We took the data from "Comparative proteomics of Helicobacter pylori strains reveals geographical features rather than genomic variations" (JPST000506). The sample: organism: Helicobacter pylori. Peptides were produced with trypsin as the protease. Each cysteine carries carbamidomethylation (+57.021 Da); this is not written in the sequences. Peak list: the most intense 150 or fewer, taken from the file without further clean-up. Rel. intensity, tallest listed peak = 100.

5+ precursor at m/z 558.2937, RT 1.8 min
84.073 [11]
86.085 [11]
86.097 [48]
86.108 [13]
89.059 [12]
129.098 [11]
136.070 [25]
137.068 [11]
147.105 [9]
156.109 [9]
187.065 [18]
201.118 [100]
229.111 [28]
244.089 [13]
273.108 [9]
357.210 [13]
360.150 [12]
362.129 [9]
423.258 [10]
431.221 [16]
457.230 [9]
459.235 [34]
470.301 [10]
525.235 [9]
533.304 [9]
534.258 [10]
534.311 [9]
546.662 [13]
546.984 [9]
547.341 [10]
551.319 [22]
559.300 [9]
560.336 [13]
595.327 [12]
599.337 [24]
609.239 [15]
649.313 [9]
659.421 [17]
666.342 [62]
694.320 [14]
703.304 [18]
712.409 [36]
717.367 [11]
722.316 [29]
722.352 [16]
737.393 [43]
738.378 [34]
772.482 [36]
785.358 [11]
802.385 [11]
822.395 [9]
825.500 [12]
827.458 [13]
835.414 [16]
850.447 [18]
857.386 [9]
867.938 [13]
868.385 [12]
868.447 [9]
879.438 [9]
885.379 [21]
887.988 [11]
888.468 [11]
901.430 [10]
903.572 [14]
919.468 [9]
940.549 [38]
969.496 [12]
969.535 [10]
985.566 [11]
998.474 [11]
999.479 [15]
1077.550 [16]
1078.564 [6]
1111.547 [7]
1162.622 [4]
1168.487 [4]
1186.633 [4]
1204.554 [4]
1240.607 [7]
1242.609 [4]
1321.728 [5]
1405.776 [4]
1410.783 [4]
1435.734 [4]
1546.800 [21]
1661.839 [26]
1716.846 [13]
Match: DILDKIELIGNENHGLYLADQYIK
Posterior probability: 99%
Molecular formula: C126H199N31O40
Calculated monoisotopic mass: 2786.4491 Da
Precursor mass error: -6.1 ppm
Intensity explained: 41%
Backbone bonds with an ion: 12 of 23
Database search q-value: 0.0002
Explained peaks:
  201.118 a2
  666.342 y5
  86.097 Imm-L/I
  737.393 y6
  940.549 b8
  229.111 b2
  1661.839 b15
  551.319 y4
  1546.800 y13-NH3
  850.447 y7
  827.458 b7
  867.938 y15²⁺
  1716.846 y15-H2O
  357.210 int(LDK)
  969.496 b17²⁺
  887.988 b16²⁺
  423.258 y3
  470.301 int(ILDK)
  822.395 b15-H2O²⁺
  868.447 y15²⁺ isotope
  879.438 b16-NH3²⁺
  457.230 b4
  533.304 y4-H2O
  534.311 y4-NH3
  649.313 y5-NH3